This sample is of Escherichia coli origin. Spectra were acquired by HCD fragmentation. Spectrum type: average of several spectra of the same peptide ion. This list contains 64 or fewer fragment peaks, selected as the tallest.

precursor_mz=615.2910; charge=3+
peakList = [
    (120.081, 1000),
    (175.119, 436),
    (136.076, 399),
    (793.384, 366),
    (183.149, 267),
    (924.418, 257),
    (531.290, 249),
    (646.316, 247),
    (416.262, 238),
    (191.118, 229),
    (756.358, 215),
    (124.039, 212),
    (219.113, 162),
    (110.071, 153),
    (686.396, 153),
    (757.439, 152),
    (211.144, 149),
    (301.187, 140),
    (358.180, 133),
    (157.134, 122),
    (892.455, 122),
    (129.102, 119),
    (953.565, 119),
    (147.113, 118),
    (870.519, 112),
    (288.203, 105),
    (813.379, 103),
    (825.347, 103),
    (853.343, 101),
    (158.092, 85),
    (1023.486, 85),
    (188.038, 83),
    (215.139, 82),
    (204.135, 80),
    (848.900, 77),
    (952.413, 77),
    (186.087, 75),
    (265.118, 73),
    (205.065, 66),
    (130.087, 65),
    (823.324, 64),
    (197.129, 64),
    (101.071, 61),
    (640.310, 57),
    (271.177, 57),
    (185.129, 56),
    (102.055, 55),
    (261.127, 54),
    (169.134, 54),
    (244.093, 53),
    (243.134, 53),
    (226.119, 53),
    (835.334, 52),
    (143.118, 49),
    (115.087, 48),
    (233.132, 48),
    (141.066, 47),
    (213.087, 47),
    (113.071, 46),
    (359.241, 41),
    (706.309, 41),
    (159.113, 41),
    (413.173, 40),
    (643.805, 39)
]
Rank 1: FANPQEGSVVFDDQIR plus a sodium ion in place of a proton (+21.982 Da), site not determined
Conf.: 0.99
Fragment annotation:
ion	m/z
Q immonium	101.071
F immonium	120.081
y1-NH3	158.092
y1	175.119
AN internal	186.087
a2	191.118
b2	219.113
PQ internal	226.119
DQ internal	244.093
y2-NH3	271.177
y2	288.203
y3	416.262
y4	531.290
y11++	643.805
y5	646.316
y13++	756.358
y6	793.384
y14++	813.379
a8	825.347
b8-H2O	835.334
y15++	848.900
b8	853.343
y7	892.455
a9	924.418
b9	952.413